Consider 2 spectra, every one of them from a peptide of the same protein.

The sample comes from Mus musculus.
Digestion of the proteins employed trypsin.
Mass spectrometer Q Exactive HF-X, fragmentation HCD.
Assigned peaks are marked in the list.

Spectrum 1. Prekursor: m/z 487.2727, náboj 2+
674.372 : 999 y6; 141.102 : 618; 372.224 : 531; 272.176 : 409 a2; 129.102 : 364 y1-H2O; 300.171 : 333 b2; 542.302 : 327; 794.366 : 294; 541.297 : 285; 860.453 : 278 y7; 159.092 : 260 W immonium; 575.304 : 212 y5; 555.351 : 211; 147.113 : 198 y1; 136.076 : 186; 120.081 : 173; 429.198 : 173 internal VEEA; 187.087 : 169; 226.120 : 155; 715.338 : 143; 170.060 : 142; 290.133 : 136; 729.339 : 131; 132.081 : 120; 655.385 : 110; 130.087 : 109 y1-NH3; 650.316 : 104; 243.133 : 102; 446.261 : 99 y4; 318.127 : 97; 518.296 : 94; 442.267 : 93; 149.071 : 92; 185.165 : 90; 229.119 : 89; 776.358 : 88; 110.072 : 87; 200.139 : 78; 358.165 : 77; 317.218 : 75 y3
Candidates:
  LWVEEAVK - 0.99
Another precursor seems to contribute: AKIELLGSYDPQK, 3+, precursor 487.94. Ions: b2 200.14, y3 372.22, b4 442.27, b5 555.35, y5 650.32, y7 794.37

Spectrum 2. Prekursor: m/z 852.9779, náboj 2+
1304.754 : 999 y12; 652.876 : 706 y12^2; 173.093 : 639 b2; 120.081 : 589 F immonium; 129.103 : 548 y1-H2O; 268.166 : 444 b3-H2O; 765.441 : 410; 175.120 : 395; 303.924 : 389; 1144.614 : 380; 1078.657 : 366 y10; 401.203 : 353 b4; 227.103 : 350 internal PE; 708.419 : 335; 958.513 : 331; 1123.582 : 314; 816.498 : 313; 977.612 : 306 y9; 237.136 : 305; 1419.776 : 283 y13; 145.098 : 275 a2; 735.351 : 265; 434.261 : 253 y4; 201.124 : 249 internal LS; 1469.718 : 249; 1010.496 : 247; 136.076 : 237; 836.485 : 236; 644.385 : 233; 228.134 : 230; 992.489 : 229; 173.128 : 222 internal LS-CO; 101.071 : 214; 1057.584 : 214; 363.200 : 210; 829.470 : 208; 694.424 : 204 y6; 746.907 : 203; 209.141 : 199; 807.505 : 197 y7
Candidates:
  ATIDPETGLLFLSLSK - 0.99

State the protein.
Epiplakin (Eppk1, Q8R0W0).